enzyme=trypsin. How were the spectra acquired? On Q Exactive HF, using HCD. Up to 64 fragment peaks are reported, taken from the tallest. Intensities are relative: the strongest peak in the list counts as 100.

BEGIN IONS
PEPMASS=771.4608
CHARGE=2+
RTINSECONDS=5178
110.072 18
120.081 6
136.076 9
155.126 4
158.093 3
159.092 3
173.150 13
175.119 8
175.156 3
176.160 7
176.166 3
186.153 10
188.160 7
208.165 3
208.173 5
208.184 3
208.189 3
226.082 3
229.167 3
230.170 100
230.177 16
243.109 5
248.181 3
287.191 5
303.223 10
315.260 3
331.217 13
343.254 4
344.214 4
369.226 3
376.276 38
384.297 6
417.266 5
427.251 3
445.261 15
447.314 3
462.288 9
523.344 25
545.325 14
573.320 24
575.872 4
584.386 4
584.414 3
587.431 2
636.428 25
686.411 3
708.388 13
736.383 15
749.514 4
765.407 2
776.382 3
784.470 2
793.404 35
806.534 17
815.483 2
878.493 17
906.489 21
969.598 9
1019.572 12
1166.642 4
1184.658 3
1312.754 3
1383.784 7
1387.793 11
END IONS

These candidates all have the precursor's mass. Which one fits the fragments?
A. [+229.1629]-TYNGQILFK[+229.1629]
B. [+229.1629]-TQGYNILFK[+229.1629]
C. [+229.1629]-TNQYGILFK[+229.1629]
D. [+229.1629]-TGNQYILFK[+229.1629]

Choose C, [+229.1629]-TNQYGILFK[+229.1629].

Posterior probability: 99%
Peaks accounted for: intact tag (230.17), y1 (376.28), b5 (793.40), y2 (523.34), y3 (636.43), b3 (573.32), b6 (906.49), y5 (806.53), a6 (878.49), b4 (736.38), b2 (445.26), a3 (545.33), a4 (708.39), b1 (331.22), b7 (1019.57), a1 (303.22), y6 (969.60), immonium Y (136.08), immonium F (120.08), internal-NQ (243.11), a2 (417.27), y4 (749.51), b8 (1166.64), b5-NH3 (776.38), b2-H2O (427.25), a5 (765.41)